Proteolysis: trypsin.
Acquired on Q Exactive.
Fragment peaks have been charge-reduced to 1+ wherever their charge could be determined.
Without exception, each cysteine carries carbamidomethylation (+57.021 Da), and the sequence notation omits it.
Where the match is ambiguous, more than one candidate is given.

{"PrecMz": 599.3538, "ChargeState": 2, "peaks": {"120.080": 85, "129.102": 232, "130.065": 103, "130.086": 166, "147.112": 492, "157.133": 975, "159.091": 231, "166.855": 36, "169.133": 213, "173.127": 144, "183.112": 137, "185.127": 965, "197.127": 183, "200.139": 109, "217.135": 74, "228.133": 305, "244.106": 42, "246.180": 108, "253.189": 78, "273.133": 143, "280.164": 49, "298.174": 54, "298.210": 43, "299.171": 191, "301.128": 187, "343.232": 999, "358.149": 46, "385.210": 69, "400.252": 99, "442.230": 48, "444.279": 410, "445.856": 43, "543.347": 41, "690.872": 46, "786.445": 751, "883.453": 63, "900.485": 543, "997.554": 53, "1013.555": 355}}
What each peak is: {"129.102": "y1-18", "130.086": "y1-17", "147.112": "y1", "157.133": "a2", "159.091": "imm. W", "169.133": "internal-PV-28", "185.127": "b2", "197.127": "internal-PV", "200.139": "internal-LN-28", "228.133": "internal-LN", "244.106": "internal-WG", "246.180": "y2", "273.133": "internal-NW-28", "280.164": "internal-VTP-18", "298.174": "internal-VTP", "298.210": "b3", "299.171": "internal-ALN", "301.128": "internal-NW", "343.232": "y3", "358.149": "internal-NWG", "385.210": "y7-17(2+)", "442.230": "y8-17(2+)", "444.279": "y4", "543.347": "y5", "786.445": "y7", "900.485": "y8"}
Proposed peptide: LALNWGVTPVK [secure, 99%]
Chemical formula: C57H92N14O14; Precursor error: +1.1 ppm; Matched intensity: 85%; Bonds covered: 8 of 10; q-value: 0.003; Observed mass: 1196.693 Da; Residues the ladder does not order: L1-A2, W5-G6